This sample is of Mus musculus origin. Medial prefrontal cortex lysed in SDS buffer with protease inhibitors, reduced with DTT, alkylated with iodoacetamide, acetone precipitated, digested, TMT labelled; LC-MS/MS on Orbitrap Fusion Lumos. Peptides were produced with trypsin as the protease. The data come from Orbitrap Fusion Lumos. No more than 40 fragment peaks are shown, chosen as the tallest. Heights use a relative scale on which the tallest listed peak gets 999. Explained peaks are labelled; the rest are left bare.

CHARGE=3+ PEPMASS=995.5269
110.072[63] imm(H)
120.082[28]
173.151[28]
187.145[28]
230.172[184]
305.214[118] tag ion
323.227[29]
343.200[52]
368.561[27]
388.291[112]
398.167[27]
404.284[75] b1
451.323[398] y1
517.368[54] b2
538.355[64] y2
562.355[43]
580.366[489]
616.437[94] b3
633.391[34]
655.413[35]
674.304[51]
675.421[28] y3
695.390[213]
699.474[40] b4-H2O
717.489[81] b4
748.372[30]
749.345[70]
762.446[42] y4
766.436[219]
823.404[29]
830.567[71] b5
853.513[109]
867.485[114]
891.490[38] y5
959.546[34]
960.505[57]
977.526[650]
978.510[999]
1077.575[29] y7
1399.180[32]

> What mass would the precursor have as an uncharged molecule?
Using (m/z − 1.00728) × 3, the mass is 2983.559 Da.

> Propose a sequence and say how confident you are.
[TMTpro]-VLVTIEEDDTVMEESVESHSK[TMTpro] (fairly confident, 90%)

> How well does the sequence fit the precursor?
Error +13.3 ppm vs. calculated m/z 995.5137.